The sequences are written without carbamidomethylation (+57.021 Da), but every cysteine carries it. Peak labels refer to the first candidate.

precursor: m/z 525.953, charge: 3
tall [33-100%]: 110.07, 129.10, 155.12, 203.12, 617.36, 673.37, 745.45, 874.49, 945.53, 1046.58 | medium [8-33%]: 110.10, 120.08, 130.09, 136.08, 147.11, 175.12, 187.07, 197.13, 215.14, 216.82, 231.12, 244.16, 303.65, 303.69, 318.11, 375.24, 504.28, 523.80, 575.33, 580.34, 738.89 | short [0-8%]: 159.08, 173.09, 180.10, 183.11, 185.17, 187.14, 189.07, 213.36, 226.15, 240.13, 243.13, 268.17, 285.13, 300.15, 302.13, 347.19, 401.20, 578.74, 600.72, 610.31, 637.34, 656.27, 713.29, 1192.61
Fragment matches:
175.12	y1
375.24	y3
504.28	y4
617.36	y5
745.45	y6
874.49	y7
945.53	y8
1046.58	y9
523.80	y9²⁺
580.34	y10²⁺
673.37	y12²⁺
738.89	y13²⁺
231.12	b2
203.12	a2
159.08	internal GE-CO
173.09	internal TA
187.07	internal GE
187.14	internal IT-CO
189.07	internal MG
197.13	internal IT-H2O
215.14	internal IT
243.13	internal EI
300.15	internal GEI
302.13	internal TAE
318.11	internal MGE
401.20	internal GEIT
ID: VMGEITAEKLETVR
Assignment confidence: 99%
PTMs: none
Formula: C67H118N18O23S
Theoretical neutral mass: 1574.8338 Da
Matched intensity: 56%
Bond coverage: 11 of 13
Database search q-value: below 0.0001
Protein match: GMP synthase [glutamine-hydrolyzing] (guaA, Q8DU81)
Protein positions: 404-417
Measured neutral mass: 1574.837 Da

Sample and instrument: Source organism: Streptococcus mutans serotype C. Sample details: material: cytoplasmic membrane; medium: Terleckyj defined medium; genotype: wild type. The digest was prepared with trypsin. Spectrometer: Q Exactive HF.